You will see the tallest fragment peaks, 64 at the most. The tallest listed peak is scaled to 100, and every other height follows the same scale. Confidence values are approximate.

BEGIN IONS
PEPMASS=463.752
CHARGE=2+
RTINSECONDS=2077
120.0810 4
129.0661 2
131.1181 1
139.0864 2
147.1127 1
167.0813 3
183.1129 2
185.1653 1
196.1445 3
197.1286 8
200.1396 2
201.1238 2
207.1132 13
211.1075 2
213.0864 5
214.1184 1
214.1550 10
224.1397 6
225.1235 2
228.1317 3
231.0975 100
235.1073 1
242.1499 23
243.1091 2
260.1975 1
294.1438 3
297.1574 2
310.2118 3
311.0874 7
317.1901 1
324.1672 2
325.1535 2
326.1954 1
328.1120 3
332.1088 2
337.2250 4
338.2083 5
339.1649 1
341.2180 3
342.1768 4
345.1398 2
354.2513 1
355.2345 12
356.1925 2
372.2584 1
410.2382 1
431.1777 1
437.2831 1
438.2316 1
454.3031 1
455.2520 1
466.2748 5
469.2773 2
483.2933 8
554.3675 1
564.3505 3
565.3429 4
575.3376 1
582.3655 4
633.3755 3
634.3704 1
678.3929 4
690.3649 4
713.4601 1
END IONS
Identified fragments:
ion	m/z
y2-H2O	213.09
int(VN)	214.12
a2	214.16
b2-H2O	224.14
b2-NH3	225.12
y2	231.10
b2	242.15
y3-NH3	328.11
b3-H2O	337.23
b3-NH3	338.21
int(IQV)	341.22
int(QVN)	342.18
y3	345.14
b3	355.23
int(LIQV)	454.30
b4	483.29
a5	554.37
b5-H2O	564.35
b5	582.37
b6-H2O	678.39
Peptide candidates: {"QLIQVNPD": "confident"}
Elemental formula: C40H67N11O14
Monoisotopic mass: 925.4869 Da
Share of listed intensity explained: 65%
Bonds covered: 5 of 7
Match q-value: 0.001
Taxon: Escherichia coli

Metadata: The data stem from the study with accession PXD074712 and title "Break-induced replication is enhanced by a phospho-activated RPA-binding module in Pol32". Species listed for the study: Escherichia coli and Saccharomyces cerevisiae. Proteolysis was carried out with trypsin. Spectra from Orbitrap Exploris 480, fragmentation method HCD.